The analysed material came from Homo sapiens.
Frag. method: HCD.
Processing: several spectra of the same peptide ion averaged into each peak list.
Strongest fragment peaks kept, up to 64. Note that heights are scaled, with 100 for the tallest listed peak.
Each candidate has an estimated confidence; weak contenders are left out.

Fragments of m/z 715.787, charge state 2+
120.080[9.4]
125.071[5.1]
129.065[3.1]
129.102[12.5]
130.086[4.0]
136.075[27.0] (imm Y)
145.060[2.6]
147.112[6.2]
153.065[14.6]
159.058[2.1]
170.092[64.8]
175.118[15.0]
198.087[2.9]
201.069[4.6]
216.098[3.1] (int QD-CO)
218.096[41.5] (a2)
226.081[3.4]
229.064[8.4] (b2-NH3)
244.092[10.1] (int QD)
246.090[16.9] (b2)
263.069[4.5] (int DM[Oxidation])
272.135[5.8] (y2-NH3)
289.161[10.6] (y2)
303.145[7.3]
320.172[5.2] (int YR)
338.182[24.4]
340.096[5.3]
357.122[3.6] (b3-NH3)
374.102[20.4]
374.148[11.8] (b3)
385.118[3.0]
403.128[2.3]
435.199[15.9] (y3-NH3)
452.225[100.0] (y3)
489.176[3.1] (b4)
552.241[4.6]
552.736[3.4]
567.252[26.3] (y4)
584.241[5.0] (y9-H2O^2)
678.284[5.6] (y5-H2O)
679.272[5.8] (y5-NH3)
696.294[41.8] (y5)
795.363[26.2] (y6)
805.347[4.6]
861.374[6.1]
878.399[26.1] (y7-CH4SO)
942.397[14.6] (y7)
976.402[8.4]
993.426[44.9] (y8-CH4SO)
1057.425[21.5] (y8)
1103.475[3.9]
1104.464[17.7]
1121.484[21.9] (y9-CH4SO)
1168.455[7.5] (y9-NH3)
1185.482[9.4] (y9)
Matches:
- NMQDM[Oxidation]VEDYRN, probability 99%
Mods: oxidation on M5
Bonds covered: 8 of 10
Taxon: Homo sapiens
Order not fixed by the main ion series: N1-M2, R10-N11